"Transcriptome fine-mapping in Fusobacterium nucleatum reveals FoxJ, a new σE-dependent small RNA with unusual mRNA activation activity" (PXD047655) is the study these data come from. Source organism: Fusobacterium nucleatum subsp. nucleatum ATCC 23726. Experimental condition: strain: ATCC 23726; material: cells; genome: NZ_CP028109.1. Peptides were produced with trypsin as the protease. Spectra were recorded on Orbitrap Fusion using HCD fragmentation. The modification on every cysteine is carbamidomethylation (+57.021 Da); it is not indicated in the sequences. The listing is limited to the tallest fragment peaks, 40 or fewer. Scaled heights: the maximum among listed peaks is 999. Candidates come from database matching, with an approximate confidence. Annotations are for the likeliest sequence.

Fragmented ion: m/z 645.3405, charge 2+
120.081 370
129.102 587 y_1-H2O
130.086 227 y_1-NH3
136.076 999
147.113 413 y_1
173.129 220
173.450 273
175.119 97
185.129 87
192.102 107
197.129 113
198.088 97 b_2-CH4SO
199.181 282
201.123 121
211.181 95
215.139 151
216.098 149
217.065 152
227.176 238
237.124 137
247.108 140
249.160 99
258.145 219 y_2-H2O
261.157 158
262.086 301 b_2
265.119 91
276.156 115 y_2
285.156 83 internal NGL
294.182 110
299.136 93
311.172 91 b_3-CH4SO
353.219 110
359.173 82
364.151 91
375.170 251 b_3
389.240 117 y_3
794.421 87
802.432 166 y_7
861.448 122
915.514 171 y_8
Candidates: {"M[Oxidation]NLLENGLLEK": "firm"}
Share of listed intensity explained: 37% | Backbone bonds with an ion: 6 of 10 | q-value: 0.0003 | Source protein: ParB/Sulfiredoxin domain-containing protein (HMPREF0397_1791, D5RF06) | Protein's organism: Fusobacterium nucleatum